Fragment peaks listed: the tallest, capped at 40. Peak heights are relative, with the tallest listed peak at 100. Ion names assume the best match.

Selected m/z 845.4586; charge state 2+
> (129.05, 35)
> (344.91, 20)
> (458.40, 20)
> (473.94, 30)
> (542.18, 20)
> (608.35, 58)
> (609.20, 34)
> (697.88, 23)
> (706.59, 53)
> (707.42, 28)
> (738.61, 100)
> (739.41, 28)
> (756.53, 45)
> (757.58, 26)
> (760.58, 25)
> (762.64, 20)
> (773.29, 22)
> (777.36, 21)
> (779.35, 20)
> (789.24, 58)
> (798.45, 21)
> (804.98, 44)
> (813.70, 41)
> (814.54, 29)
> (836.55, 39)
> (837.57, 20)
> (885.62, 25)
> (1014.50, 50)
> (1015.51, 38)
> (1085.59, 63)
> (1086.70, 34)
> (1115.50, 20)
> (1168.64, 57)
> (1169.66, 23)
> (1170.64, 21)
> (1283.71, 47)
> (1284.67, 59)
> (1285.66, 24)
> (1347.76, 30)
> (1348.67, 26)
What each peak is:
756.53 y6
885.62 y7 +E
1014.50 y8 +E
1085.59 y9 +A
1347.76 y11 +DM[Oxidation]
738.61 y12^2+ +K
789.24 y13^2+ +T
458.40 b4
777.36 a7
836.55 p-H2O^2+
757.58 y6 isotope
1015.51 y8 isotope
1086.70 y9 isotope
1348.67 y11 isotope
Possible sequences:
- ITKDM[Oxidation]AEEELIILR [99%]
Calculated mass: 1688.9019 Da; Precursor mass error: +0.5 ppm; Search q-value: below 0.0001; Precursor neutral mass: 1688.903 Da

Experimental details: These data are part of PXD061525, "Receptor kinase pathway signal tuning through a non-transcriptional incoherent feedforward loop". organism=Arabidopsis thaliana. The study asks how CLE45 peptide signalling through the receptor kinase BAM3 regulates its downstream effector MAKR5 in Arabidopsis vascular development. MAKR5-GFP was immunoprecipitated from wild-type or bam3-2 backgrounds after mock or CLE45 treatment in three experiments (roots, seedlings, VISUAL-assay cotyledons). Interactors and MAKR5 phosphorylation were analysed by LC-MS/MS. Experimental condition: treatment: CLE45 peptide; material: roots; dose: 20 nM; time: 3 h treatment; extract: anti-GFP immunoprecipitate, gel lane 15-250 kDa. Protein cleavage by trypsin. For these measurements the instrument was Orbitrap Fusion. Fragment tolerance: 0.5 m/z.